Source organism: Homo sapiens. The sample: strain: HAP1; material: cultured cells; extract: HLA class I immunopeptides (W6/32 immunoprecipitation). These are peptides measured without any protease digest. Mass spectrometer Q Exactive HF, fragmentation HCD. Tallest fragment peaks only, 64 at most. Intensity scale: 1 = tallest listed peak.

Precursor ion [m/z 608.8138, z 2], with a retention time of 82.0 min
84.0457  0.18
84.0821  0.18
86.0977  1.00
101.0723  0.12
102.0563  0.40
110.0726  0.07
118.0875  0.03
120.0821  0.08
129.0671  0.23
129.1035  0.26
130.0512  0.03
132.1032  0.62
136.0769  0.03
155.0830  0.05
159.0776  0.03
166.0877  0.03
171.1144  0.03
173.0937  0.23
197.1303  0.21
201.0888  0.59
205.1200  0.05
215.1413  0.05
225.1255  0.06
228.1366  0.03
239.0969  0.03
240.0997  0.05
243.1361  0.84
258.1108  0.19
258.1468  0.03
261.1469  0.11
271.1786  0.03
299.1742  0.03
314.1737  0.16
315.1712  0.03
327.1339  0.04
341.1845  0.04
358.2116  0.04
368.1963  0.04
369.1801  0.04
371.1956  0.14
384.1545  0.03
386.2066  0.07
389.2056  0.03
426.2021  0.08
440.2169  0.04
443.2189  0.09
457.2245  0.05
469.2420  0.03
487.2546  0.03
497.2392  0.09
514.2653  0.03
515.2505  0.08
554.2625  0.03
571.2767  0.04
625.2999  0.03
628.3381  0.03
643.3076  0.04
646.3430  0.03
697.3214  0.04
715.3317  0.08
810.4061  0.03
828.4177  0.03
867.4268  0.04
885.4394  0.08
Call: AELEQSGLGAEL, 99%
Formula: C51H85N13O21 | Calculated monoisotopic mass: 1215.5983 Da | Matched intensity: 74% | Bonds covered: 9 of 11 | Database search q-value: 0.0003 | Source protein: ATP synthase mitochondrial F1 complex assembly factor 1 (ATPAF1, Q5TC12) | Protein positions: 308-319 | Neutral mass: 1215.613 Da | Stretches of unproven order: A1-E2, S6-G7
Fragment matches: 132.1032 y1, 261.1469 y2, 389.2056 y4, 646.3430 y7, 201.0888 b2, 314.1737 b3, 443.2189 b4, 571.2767 b5, 715.3317 b7, 828.4177 b8, 885.4394 b9, 243.1361 y2-H2O, 371.1956 y4-H2O, 628.3381 y7-H2O, 697.3214 b7-H2O, 810.4061 b8-H2O, 867.4268 b9-H2O, 173.0937 a2, 129.0671 internal-GA, 171.1144 internal-GL, 228.1366 internal-GLG, 240.0997 internal-EQ-H2O, 258.1108 internal-EQ, 258.1468 internal-SGL, 299.1742 internal-GLGA, 315.1712 internal-SGLG, 386.2066 internal-QSGL, 84.0457 immonium E-H2O, 86.0977 immonium L/I, 101.0723 immonium Q, 102.0563 immonium E